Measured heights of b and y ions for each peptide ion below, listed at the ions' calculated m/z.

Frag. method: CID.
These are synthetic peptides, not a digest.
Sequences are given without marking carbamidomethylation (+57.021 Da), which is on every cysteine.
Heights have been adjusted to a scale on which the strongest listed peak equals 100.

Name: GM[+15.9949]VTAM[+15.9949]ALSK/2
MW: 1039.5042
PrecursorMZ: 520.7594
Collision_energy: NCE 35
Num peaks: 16
205.06 36 b2
234.14 18 y2
304.13 28 b3
347.23 4 y3
405.18 15 b4
418.27 10 y4
476.22 6 b5
492.25 5 y9++
565.30 13 y5
623.25 5 b6
636.34 32 y6
694.29 3 b7
737.39 100 y7
807.37 30 b8
836.45 84 y8
894.41 8 b9

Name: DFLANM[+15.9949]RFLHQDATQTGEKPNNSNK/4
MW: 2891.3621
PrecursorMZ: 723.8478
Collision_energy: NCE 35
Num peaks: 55
263.10 7 b2
337.17 2 y6++
348.19 2 y3
376.19 5 b3
401.21 3 y7++
447.22 1 b4
462.23 2 y4
494.25 2 y9++
506.24 2 b8++
525.92 1 b13+++
544.77 3 y10++
559.60 2 b14+++
561.27 2 b5
562.78 2 b9++
576.27 2 y5
590.28 11 y16+++
602.29 1 b15+++
608.80 4 y11++
627.97 3 y17+++
631.31 11 b10++
635.97 3 b16+++
654.98 5 b17+++
659.32 9 y12++
673.33 34 y6
677.00 2 y18+++
694.84 47 y13++
697.99 7 b18+++
708.30 100 b6
740.69 1 b19+++
752.36 18 y14++
778.04 5 y20+++
788.37 9 b13++
801.42 6 y7
811.05 9 b21+++
816.38 20 y15++
838.90 5 b14++
839.73 52 y22+++
864.40 3 b7
878.08 30 b23+++
884.91 8 y16++
902.93 10 b15++
916.09 9 b24+++
926.45 1 y24+++
930.46 5 y8
941.46 2 y17++
953.45 4 b16++
981.96 5 b17++
987.49 5 y9
1011.47 2 b8
1014.99 7 y18++
1046.48 20 b18++
1088.53 4 y10
1110.53 3 b19++
1124.56 6 b9
1261.61 2 b10

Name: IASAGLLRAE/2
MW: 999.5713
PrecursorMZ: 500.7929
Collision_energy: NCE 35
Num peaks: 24
148.06 3 y1
185.13 16 b2
219.10 16 y2
272.16 9 b3
301.19 2 y5++
329.70 4 y6++
343.20 9 b4
365.22 1 y7++
375.20 41 y3
391.75 8 b8++
400.22 60 b5
408.73 19 y8++
427.27 11 b9++
444.25 2 y9++
488.28 36 y4
513.30 18 b6
601.37 25 y5
626.39 17 b7
658.39 79 y6
729.43 21 y7
782.49 33 b8
816.46 100 y8
853.53 17 b9
887.49 9 y9

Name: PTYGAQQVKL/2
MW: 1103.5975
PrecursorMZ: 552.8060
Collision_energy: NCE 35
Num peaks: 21
199.11 12 b2
260.20 28 y2
308.19 2 y5++
343.71 19 y6++
359.27 7 y3
362.17 5 b3
372.22 2 y7++
419.19 5 b4
453.76 9 y8++
487.32 35 y4
490.23 13 b5
504.28 10 y9++
615.38 13 y5
618.29 17 b6
686.42 21 y6
743.44 54 y7
746.35 22 b7
845.42 74 b8
906.50 100 y8
973.51 9 b9
1007.55 22 y9

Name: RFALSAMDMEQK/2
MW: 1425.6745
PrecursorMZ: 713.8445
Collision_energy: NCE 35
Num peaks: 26
275.17 11 y2
375.21 3 b3
389.21 4 b7++
404.21 2 y3
446.72 2 b8++
488.30 10 b4
512.24 2 b9++
526.74 1 y9++
535.25 52 y4
575.33 7 b5
576.76 4 b10++
635.79 3 y11++
640.79 3 b11++
646.37 10 b6
650.28 11 y5
777.41 16 b7
781.32 4 y6
852.36 4 y7
892.43 100 b8
939.39 6 y8
1023.48 23 b9
1052.48 1 y9
1123.51 1 y10
1152.52 68 b10
1270.58 4 y11
1280.58 30 b11

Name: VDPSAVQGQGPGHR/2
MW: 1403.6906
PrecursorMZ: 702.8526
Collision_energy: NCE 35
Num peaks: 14
466.25 2 y4
470.22 2 b5
503.76 2 y10++
523.27 5 y5
569.29 4 b6
595.80 100 y12++
651.33 1 y6
653.32 3 y13++
708.35 3 y7
836.41 8 y8
882.43 2 b9
935.48 5 y9
1006.52 1 y10
1230.59 1 b13

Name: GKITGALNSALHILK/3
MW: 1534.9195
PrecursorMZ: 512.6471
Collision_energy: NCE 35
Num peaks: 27
186.12 11 b2
260.20 5 y2
299.21 11 b3
312.22 5 y5++
373.28 5 y3
391.25 11 y7++
400.26 5 b4
421.74 8 b9++
448.27 16 y8++
457.28 5 b5
504.81 21 y9++
528.31 8 b6
540.33 3 y10++
568.84 18 y11++
582.33 5 b12++
619.37 53 y12++
623.42 16 y5
638.87 8 b13++
641.40 8 b7
675.91 100 y13++
694.46 21 y6
695.41 29 b14++
739.96 29 y14++
755.44 3 b8
781.49 11 y7
895.54 8 y8
913.51 3 b10

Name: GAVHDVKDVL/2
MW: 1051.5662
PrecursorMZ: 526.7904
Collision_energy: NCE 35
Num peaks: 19
228.13 2 b3
231.17 4 y2
346.20 1 y3
354.20 7 b7++
365.19 7 b4
411.71 16 b8++
413.23 40 y7++
461.24 100 b9++
462.76 17 y8++
474.29 12 y4
480.22 12 b5
498.28 6 y9++
573.36 7 y5
579.29 16 b6
688.39 13 y6
707.38 10 b7
822.41 8 b8
825.45 8 y7
921.48 4 b9

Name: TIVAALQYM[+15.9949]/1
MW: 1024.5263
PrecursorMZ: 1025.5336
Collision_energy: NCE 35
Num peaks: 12
329.12 8 y2
385.24 7 b4
456.28 12 b5
457.18 25 y3
569.37 34 b6
570.26 30 y4
641.30 15 y5
697.42 50 b7
712.33 36 y6
811.40 35 y7
860.49 100 b8
924.49 1 y8